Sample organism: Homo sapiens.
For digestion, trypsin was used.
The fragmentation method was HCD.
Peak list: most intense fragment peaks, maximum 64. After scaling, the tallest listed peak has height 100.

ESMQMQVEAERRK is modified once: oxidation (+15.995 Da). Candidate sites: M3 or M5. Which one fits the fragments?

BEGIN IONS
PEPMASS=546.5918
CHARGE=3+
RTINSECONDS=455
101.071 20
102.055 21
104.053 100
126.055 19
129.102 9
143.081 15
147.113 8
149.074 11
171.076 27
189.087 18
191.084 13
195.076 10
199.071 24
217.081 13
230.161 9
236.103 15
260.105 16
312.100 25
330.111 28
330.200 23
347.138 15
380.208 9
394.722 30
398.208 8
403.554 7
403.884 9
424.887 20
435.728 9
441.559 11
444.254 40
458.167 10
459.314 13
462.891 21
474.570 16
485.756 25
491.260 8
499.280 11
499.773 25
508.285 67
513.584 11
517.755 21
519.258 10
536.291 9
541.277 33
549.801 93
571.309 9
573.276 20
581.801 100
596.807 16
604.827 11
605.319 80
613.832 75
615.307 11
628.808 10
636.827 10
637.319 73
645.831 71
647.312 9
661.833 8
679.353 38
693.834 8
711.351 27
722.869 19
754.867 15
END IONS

Localized to M5: ESMQM(ox)QVEAERRK. y9^2 at 581.801 and y10^2 at 645.831 can be matched with the modification on M5, but not with it on M3.

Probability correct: 90%
Fragment assignments:
147.113  y1
459.314  y3
230.161  y3^2
330.200  y5^2
394.722  y6^2
444.254  y7^2
508.285  y8^2
581.801  y9^2
645.831  y10^2
711.351  y11^2
474.570  y11^3
754.867  y12^2
217.081  b2
129.102  y1-H2O
499.280  y8-H2O^2
499.773  y8-NH3^2
549.801  y9-CH4SO^2
613.832  y10-CH4SO^2
636.827  y10-H2O^2
637.319  y10-NH3^2
679.353  y11-CH4SO^2
722.869  y12-CH4SO^2
199.071  b2-H2O
330.111  b3-H2O
458.167  b4-H2O
102.055  a1
189.087  a2
260.105  int. MQ
347.138  int. SMQ
101.071  imm(Q)
104.053  imm(M)